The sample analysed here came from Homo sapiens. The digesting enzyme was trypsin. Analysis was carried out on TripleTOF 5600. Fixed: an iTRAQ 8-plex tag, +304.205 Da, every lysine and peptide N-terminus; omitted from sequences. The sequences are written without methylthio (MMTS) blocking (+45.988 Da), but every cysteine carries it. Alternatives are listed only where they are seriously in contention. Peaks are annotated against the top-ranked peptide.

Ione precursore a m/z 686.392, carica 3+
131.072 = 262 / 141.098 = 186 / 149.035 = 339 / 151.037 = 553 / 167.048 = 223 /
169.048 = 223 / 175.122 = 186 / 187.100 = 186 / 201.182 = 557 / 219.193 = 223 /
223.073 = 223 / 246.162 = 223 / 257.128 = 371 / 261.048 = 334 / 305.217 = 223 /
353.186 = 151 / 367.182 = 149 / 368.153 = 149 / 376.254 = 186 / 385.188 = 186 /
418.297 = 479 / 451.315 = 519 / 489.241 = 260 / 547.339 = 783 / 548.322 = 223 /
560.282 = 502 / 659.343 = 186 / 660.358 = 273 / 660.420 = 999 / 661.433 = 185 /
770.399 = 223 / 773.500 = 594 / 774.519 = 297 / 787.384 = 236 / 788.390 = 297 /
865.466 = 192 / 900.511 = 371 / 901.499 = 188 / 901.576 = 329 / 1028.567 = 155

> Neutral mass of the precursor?
Evaluating 3 × (m/z − 1.00728) gives 2056.154 Da.

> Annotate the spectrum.
- 489.241: y_4
- 560.282: y_5
- 659.343: y_6
- 1028.567: y_9
- 418.297: b_1
- 547.339: b_2
- 660.420: b_3
- 773.500: b_4
- 901.576: b_5

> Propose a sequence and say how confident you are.
LEILQQQLQVANEAR 0.99